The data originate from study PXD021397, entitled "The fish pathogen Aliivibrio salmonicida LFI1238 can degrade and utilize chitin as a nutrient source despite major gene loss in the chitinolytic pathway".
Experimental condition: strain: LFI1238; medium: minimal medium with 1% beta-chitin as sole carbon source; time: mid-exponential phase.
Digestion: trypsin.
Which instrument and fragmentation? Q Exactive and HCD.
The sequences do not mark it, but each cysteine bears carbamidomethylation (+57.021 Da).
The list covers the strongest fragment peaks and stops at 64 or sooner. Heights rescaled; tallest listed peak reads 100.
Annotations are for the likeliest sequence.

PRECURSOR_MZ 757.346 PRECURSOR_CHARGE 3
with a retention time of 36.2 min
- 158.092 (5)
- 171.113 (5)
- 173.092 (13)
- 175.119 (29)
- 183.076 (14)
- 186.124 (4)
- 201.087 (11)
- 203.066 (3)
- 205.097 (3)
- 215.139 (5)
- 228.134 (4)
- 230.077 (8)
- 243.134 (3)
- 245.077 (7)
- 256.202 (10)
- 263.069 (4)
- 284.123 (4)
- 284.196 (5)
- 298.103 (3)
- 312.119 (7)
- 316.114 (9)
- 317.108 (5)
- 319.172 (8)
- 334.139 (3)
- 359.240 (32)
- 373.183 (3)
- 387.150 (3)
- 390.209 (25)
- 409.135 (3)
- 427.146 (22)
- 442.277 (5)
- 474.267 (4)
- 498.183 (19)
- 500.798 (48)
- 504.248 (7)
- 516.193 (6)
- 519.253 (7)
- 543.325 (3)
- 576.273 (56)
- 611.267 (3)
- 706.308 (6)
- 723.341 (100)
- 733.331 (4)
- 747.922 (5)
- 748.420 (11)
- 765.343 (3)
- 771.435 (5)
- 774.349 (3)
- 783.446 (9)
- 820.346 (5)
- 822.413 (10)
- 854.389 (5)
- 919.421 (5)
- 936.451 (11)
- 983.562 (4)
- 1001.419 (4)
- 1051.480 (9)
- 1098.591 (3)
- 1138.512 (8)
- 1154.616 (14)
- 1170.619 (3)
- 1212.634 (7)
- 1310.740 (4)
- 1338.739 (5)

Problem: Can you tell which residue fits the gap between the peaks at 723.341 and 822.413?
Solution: The gap amounts to 99.072; the matching residue is valine (V) at residue mass 99.068.

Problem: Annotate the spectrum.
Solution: y1 at 175.119 | y3 at 319.172 | y4 at 390.209 | y5 at 519.253 | y6 at 576.273 | y7 at 723.341 | y8 at 822.413 | y9 at 936.451 | y10 at 1051.480 | y11 at 1138.512 | b2 at 201.087 | b5 at 516.193 | b14²⁺ at 774.349 | y1-NH3 at 158.092 | y4-NH3 at 373.183 | y7-NH3 at 706.308 | y9-NH3 at 919.421 | b2-H2O at 183.076 | b3-H2O at 312.119 | b4-H2O at 427.146 | b5-H2O at 498.183 | b6-H2O at 611.267 | b8-H2O at 854.389 | b9-H2O at 1001.419 | b14-H2O²⁺ at 765.343 | a2 at 173.092 | int(SD) at 203.066 | int(FG) at 205.097 | int(DN) at 230.077 | int(ED) at 245.077 | int(DM[Oxidation]) at 263.069 | int(AED-H2O) at 298.103 | int(AED) at 316.114 | int(SDN) at 317.108 | int(FGE) at 334.139 | int(AEDA) at 387.150 | int(IKDM[Oxidation]) at 504.248

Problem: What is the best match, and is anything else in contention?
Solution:
#1 EAEDAIKDM[Oxidation]LSDNVFGEAGSR [99%]